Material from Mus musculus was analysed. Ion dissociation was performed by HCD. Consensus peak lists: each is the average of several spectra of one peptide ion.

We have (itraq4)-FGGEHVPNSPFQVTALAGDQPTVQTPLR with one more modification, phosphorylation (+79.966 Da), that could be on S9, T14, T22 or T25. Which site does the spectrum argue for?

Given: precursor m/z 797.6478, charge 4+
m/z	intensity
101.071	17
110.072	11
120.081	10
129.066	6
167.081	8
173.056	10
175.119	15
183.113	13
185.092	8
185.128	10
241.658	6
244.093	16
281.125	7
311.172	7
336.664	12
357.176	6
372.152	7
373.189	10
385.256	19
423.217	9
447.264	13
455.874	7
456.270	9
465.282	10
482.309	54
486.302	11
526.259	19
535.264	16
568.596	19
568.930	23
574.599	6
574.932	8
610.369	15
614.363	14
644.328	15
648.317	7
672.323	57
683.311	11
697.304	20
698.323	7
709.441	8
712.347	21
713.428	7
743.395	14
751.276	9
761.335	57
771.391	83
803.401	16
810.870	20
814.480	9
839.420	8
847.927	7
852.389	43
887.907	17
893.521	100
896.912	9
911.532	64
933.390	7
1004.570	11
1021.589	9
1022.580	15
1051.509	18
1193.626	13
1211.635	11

On the basis of b11++ at 697.304, b12++ at 761.335 and b13++ at 810.870, the site that fits is S9, not T14. Modification at S9 explains b12++ at 761.335, b13++ at 810.870 and y8 at 911.532; modification at T22 does not. The site that agrees with b12++ at 761.335, b13++ at 810.870 and y8 at 911.532 is S9 and not T25. The site is S9: (itraq4)-FGGEHVPNS(ph)PFQVTALAGDQPTVQTPLR.

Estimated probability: 0.99
Peak labels: 101.071 imm Q | 110.072 imm H | 120.081 imm F | 129.066 internal-AG | 173.056 internal-GD | 175.119 y1 | 185.128 internal-AL | 244.093 internal-DQ | 311.172 internal-VPN | 336.664 b5++ | 357.176 internal-LAGD | 372.152 internal-AGDQ | 373.189 internal-PFQ | 385.256 y3 | 447.264 y8-H2O++ | 456.270 y8++ | 486.302 y4 | 526.259 b9-H3PO4++ | 535.264 b4 | 614.363 y5 | 644.328 a5 | 648.317 b11-H3PO4++ | 672.323 b5 | 697.304 b11++ | 712.347 b12-H3PO4++ | 713.428 y6 | 743.395 a6 | 751.276 internal-PNS(ph)PFQ | 761.335 b12++ | 771.391 b6 | 810.870 b13++ | 814.480 y7 | 847.927 b15-H3PO4++ | 852.389 b14-H2O++ | 887.907 b15-H2O++ | 893.521 y8-H2O | 896.912 b15++ | 911.532 y8 | 1021.589 y9-H2O | 1051.509 b9-H3PO4 | 1193.626 y11-H2O | 1211.635 y11